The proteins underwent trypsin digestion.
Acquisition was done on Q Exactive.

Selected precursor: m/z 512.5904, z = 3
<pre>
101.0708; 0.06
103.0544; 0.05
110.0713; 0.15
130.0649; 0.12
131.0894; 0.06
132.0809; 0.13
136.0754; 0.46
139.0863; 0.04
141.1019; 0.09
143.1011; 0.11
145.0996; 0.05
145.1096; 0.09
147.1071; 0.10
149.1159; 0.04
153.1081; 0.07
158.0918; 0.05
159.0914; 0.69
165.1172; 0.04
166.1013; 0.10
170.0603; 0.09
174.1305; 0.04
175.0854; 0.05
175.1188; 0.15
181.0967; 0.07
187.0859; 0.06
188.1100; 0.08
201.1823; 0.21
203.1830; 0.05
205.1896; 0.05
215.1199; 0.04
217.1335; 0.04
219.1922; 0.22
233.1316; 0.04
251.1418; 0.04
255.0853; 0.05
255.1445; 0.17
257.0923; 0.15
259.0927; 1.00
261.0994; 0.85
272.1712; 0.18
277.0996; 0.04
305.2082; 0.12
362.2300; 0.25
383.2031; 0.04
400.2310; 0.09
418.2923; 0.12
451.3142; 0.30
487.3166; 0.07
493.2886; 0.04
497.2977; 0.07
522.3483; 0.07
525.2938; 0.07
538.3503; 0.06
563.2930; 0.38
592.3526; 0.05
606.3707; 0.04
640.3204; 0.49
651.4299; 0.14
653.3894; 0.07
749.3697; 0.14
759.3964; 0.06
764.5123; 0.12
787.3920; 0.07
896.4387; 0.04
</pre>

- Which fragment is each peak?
  y_1 +R = 175.1188, y_2 +P = 272.1712, y_3 +Q = 400.2310, y_4 +Y = 563.2930, y_5 +W = 749.3697, y_6 +F = 896.4387, b_1 +[+304.2054]-G = 362.2300, b_2 +Y = 525.2938, b_3 +D = 640.3204, b_4 +F = 787.3920, y_1-17 = 158.0918, y_2-17 = 255.1445, y_3-17 = 383.2031, a_2 = 497.2977, a_4 = 759.3964, imm. Q = 101.0708, imm. Y = 136.0754, imm. W = 159.0914

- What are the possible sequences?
  1) [+304.2054]-GYDFWYQPR (prob. 99%)